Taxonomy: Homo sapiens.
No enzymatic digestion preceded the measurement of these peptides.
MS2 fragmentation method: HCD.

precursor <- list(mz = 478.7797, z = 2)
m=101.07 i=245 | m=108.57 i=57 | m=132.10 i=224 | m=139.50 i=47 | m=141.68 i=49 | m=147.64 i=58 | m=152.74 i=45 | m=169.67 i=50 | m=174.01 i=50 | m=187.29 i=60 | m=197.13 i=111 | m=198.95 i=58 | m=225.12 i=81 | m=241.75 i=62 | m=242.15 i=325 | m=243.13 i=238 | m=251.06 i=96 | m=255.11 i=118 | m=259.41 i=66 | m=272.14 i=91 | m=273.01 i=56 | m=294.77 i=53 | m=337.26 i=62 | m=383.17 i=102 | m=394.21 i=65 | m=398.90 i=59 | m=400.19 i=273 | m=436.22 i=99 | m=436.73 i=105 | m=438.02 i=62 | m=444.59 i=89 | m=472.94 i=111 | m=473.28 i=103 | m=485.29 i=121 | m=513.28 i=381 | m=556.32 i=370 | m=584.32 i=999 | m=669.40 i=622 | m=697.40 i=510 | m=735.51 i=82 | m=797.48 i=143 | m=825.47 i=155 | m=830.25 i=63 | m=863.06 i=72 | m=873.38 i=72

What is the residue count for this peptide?
8 amino acid residues.

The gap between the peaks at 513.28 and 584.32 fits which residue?
Gap: 71.04 | Match: alanine (A) | Residue mass: 71.04

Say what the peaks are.
y1 +L at 132.10, b2 +DR at 272.14, b3 +Q at 400.19, b4 +L at 513.28, b5 +A at 584.32, b6 +L at 697.40, b7 +Q at 825.47, y2-18 at 242.15, y2-17 at 243.13, b2-17 at 255.11, b3-17 at 383.17, a4 at 485.29, a5 at 556.32, a6 at 669.40, imm Q at 101.07

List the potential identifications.
DRQLALQL
Confidence: high

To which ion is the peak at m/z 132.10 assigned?
The ion y1 accounts for m/z 132.10: the last residue (L), charge 1+.

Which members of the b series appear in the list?
b2, b3, b4, b5, b6 and b7.